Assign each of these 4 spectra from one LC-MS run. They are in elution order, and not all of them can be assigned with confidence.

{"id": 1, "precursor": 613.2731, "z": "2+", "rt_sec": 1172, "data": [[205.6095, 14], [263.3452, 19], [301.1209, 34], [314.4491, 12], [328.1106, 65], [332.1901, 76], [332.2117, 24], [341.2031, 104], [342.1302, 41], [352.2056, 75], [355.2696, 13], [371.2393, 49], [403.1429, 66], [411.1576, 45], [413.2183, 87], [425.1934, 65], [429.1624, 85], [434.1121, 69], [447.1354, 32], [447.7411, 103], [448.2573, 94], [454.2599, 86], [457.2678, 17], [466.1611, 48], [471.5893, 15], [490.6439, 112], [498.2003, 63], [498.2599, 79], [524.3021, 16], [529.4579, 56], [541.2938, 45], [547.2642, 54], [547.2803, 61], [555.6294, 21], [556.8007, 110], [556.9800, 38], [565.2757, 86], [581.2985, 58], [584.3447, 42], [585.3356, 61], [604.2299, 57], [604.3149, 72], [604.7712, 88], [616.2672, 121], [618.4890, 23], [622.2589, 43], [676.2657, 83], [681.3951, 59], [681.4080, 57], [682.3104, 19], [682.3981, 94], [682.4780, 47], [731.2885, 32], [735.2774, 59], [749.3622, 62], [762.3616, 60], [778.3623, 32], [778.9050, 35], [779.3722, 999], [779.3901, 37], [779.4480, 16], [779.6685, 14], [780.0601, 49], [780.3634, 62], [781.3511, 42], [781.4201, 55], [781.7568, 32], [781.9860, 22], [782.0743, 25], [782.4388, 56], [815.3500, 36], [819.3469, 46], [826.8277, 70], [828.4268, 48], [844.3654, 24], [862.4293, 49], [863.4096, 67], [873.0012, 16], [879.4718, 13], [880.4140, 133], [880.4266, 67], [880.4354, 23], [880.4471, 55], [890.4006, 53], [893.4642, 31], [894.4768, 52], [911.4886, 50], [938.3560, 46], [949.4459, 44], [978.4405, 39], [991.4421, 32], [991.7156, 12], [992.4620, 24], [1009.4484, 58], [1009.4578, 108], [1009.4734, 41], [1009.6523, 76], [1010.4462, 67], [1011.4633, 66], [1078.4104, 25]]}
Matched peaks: 328.1106 [b3-H2O], 341.2031 [y7-H3PO4++], 411.1576 [y3], 429.1624 [b4-H2O], 498.2003 [y4], 584.3447 [y6-H3PO4], 681.3951 [y7-H3PO4], 682.3104 [y6], 779.3722 [y7], 782.4388 [y8-H3PO4], 880.4140 [y8], 911.4886 [y9-H3PO4], 991.4421 [y9-H2O], 1009.4578 [y9]
Ranked matches:
* SEETPAISPS[Phospho]K (55%)
* SEETPAIS[Phospho]PSK (40%)
Too few site-determining ions to place the modification firmly.

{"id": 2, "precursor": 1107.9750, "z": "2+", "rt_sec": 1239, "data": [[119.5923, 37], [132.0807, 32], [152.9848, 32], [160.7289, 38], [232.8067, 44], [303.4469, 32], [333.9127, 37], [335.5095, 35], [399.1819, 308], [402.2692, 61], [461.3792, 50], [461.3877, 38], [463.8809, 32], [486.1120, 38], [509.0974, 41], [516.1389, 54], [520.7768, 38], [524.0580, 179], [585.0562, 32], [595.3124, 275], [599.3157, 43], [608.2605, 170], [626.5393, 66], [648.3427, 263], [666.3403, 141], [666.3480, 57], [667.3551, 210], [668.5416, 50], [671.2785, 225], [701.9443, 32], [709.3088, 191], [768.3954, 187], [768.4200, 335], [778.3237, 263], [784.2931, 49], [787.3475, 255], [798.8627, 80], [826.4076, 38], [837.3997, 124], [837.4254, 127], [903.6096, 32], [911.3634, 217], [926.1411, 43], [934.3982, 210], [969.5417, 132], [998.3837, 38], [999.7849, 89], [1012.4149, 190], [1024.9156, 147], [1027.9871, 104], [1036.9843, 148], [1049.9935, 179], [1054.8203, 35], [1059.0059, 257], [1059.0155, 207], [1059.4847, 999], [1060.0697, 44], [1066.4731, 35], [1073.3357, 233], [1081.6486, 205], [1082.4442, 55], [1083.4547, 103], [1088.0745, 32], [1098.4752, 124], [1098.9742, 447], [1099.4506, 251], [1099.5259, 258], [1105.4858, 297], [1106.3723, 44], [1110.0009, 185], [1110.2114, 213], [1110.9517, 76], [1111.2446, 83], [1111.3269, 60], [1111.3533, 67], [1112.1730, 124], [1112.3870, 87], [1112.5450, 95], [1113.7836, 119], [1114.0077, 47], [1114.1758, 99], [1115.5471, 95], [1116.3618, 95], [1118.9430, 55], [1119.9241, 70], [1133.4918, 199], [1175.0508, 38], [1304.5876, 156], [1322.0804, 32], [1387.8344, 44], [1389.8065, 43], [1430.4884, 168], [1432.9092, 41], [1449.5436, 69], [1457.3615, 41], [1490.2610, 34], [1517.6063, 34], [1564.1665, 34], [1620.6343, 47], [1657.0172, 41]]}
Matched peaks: 399.1819 [b4], 595.3124 [b6], 608.2605 [y6], 648.3427 [b7-H2O], 666.3480 [b7], 709.3088 [y7], 778.3237 [y8-H2O], 911.3634 [y9], 934.3982 [b9], 1012.4149 [y10], 1059.0059 [p-H3PO4++], 1083.4547 [y11], 1098.9742 [p-H2O++], 1099.4506 [p-NH3++], 1304.5876 [b13], 1620.6343 [y16]
Ranked matches:
* PAETPVATS[Phospho]PTATDSTSGDSSR (65%)
* PAETPVAT[Phospho]SPTATDSTSGDSSR (10%)
Too few site-determining ions to place the modification firmly.

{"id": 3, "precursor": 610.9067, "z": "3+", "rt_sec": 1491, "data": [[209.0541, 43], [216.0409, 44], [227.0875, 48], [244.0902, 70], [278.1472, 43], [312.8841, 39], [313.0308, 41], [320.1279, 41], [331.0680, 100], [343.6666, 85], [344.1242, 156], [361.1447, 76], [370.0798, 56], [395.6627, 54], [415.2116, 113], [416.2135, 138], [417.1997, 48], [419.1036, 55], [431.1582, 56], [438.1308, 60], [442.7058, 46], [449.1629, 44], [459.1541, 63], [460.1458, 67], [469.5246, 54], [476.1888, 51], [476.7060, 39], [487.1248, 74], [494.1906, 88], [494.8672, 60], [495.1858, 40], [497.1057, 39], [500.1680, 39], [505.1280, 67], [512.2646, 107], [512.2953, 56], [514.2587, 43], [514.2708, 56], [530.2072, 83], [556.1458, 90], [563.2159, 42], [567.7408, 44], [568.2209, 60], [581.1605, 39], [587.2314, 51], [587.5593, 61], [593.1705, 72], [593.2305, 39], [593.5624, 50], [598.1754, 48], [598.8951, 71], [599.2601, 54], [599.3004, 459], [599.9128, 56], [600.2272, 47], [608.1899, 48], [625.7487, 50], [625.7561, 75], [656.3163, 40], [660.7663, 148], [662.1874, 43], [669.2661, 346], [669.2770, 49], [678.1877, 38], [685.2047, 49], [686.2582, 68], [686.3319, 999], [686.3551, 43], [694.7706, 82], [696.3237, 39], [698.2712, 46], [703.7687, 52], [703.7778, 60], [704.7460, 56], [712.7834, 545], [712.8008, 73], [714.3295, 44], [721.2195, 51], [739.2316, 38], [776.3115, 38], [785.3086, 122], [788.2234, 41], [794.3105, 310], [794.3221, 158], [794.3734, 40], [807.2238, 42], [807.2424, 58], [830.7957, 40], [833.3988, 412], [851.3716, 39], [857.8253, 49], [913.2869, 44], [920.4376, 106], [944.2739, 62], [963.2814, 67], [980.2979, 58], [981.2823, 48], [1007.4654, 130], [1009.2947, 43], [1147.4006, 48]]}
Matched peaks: 216.0409 [imm Y(ph)], 244.0902 [b2], 331.0680 [int SY[Phospho]], 343.6666 [y6++], 415.2116 [y3], 417.1997 [y7++], 494.1906 [b4], 512.2646 [y4], 563.2159 [b5-H2O], 599.3004 [y5], 625.7487 [y10++], 669.2661 [y11++], 686.3319 [y6], 703.7778 [y12-H2O++], 712.7834 [y12++], 785.3086 [y13-H2O++], 794.3105 [y13++], 807.2238 [b6-NH3], 833.3988 [y7], 920.4376 [y8], 980.2979 [b8-H2O], 981.2823 [b8-NH3], 1007.4654 [y9]
Ranked matches:
* ENYSSY[Phospho]SSFSSPHMK (98%)

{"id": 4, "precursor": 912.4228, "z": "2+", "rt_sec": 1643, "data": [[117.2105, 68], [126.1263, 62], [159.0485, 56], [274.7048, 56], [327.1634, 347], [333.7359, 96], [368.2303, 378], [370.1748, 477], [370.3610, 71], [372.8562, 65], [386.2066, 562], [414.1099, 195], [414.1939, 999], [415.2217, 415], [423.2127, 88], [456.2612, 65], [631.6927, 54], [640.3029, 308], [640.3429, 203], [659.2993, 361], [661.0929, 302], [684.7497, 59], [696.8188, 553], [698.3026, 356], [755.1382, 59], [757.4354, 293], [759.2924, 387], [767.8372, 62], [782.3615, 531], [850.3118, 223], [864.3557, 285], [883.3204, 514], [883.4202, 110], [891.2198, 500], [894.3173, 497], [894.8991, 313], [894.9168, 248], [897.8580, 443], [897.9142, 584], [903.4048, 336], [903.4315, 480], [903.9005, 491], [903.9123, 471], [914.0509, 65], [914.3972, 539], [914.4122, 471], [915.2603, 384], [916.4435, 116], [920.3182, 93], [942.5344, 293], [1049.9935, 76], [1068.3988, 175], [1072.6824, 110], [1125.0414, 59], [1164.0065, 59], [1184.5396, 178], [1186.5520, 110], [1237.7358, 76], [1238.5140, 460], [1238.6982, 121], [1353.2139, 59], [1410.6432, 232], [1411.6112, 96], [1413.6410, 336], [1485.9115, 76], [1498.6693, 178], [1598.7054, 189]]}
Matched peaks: 327.1634 [b3], 414.1939 [b4], 640.3029 [b6], 696.8188 [y12-H2O++], 883.3204 [b7], 903.4048 [p-H2O++], 903.9005 [p-H2O++ 13C], 903.9123 [p-NH3++], 1068.3988 [b9], 1184.5396 [y10], 1238.5140 [b11], 1410.6432 [y12], 1598.7054 [y14]
Ranked matches:
* PQTSPEY[Phospho]GQGINPISR (45%)

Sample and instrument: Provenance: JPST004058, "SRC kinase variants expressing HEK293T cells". The biological source of the sample is Homo sapiens. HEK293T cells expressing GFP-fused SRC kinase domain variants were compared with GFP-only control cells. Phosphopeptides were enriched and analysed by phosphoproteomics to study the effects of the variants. The sample: strain: HEK293T; material: cell lysate; extract: TiO2 phosphopeptide enrichment. The proteins had been digested by trypsin.